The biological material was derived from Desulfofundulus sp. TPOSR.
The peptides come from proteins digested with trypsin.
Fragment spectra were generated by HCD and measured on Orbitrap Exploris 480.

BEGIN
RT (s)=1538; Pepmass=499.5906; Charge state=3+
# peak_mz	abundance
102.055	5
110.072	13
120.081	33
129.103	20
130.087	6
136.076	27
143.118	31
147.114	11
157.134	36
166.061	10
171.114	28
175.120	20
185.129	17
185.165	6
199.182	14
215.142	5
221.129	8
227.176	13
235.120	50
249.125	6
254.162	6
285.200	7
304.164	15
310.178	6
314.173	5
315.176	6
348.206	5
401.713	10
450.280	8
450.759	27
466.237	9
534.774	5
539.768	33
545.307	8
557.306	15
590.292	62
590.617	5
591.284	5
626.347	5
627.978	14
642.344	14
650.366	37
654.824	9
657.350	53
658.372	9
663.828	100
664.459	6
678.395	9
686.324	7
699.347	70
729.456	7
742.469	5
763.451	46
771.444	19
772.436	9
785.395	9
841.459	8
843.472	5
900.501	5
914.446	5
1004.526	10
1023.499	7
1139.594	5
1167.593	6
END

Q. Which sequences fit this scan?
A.
* VAFTFEVGRGEER: 0.99

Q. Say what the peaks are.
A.
| m/z | ion |
|---|---|
| 102.055 | immonium E |
| 120.081 | immonium F |
| 143.118 | a2 |
| 171.114 | b2 |
| 175.120 | y1 |
| 221.129 | int FT-CO |
| 249.125 | int FT |
| 304.164 | y2 |
| 401.713 | y7++ |
| 466.237 | y8++ |
| 539.768 | y9++ |
| 590.292 | y10++ |
| 654.824 | y11-H2O++ |
| 663.828 | y11++ |
| 686.324 | y6-NH3 |
| 699.347 | y12++ |
| 785.395 | y7-NH3 |